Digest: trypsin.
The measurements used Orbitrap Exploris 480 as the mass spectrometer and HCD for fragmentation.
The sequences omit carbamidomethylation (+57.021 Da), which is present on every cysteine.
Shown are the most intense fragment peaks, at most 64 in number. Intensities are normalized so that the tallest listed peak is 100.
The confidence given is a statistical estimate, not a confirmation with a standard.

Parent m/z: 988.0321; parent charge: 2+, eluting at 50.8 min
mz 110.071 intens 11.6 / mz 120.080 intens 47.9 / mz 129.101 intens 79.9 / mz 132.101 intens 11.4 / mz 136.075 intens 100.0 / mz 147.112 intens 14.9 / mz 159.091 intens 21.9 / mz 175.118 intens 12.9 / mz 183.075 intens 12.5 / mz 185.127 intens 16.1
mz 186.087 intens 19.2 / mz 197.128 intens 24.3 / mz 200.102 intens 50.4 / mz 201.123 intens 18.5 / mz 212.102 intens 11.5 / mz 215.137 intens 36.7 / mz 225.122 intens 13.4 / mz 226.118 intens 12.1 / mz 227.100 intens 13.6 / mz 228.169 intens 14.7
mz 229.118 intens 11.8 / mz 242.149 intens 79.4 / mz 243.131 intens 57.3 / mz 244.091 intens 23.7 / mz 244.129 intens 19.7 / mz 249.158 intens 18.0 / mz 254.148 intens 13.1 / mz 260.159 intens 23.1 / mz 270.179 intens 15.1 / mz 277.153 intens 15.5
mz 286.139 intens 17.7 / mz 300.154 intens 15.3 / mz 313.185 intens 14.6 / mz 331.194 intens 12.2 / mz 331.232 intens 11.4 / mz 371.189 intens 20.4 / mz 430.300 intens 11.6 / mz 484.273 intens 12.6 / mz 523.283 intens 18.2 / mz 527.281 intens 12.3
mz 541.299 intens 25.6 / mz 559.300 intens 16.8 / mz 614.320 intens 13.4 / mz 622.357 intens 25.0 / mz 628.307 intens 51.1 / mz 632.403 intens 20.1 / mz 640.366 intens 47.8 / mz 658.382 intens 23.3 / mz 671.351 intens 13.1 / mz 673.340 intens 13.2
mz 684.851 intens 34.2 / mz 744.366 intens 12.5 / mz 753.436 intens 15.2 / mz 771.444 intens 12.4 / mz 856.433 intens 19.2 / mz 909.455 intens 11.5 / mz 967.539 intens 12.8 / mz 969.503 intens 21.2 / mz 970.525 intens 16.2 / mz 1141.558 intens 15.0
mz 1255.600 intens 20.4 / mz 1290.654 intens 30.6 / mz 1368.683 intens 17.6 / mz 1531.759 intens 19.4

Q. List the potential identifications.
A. LQELKDELGDNLYIAQL 0.90

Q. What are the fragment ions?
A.
| m/z | ion |
|---|---|
| 132.101 | y1 |
| 260.159 | y2 |
| 331.194 | y3 |
| 242.149 | b2 |
| 371.189 | b3 |
| 484.273 | b4 |
| 856.433 | b7 |
| 1141.558 | b10 |
| 1255.600 | b11 |
| 628.307 | b11²⁺ |
| 1368.683 | b12 |
| 684.851 | b12²⁺ |
| 1531.759 | b13 |
| 243.131 | y2-NH3 |
| 313.185 | y3-H2O |
| 225.122 | b2-NH3 |
| 286.139 | int. LGD |
| 300.154 | int. ELG |
| 136.075 | immonium Y |

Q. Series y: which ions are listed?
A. y1, y2 and y3.

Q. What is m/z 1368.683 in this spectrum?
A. m/z 1368.683 = b12; the first 12 residues (LQELKDELGDNL), charge 1+.

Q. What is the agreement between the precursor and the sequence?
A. Calculated m/z: 988.0228; error: +9.5 ppm.

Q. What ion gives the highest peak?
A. The ion immonium Y accounts for m/z 136.075: the immonium ion of tyrosine.